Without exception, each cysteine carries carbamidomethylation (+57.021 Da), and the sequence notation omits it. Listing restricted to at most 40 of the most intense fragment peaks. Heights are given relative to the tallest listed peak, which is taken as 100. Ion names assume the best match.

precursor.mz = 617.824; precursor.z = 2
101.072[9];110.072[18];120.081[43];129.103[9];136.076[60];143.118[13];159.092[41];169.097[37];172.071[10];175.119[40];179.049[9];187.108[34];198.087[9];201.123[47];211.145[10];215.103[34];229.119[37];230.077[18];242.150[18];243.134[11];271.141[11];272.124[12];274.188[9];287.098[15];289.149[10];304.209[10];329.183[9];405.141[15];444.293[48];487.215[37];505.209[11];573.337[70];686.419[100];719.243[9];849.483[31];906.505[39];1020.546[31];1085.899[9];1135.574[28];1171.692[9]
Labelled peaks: 136.076: immonium Y | 172.071: int(NG) | 175.119: y1 | 187.108: a2 | 215.103: b2 | 230.077: int(DN) | 243.134: int(LE) | 274.188: y2 | 287.098: int(DNG) | 444.293: y4 | 573.337: y5 | 686.419: y6 | 849.483: y7 | 906.505: y8 | 1020.546: y9 | 1135.574: y10
Likeliest peptide: VDNGYLEGLVR - very high
Calculated mass: 1233.6354 Da; Explained intensity: 57%; Bond coverage: 9 of 10; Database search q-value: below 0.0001; Source protein: V-type proton ATPase subunit d 1 (ATP6V0D1, P61421); Protein positions: 11-21; Protein's organism: Homo sapiens; Precursor neutral mass: 1233.633 Da; Specificity: one end was not made by the enzyme; Order taken from the database: G8-L9

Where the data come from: Derived from Homo sapiens. Conditions of this sample: material: brain microvessels; extract: tryptic peptides (FASP). The protein sample was treated with trypsin for digestion. Acquisition details: instrument Q Exactive HF, fragmentation HCD.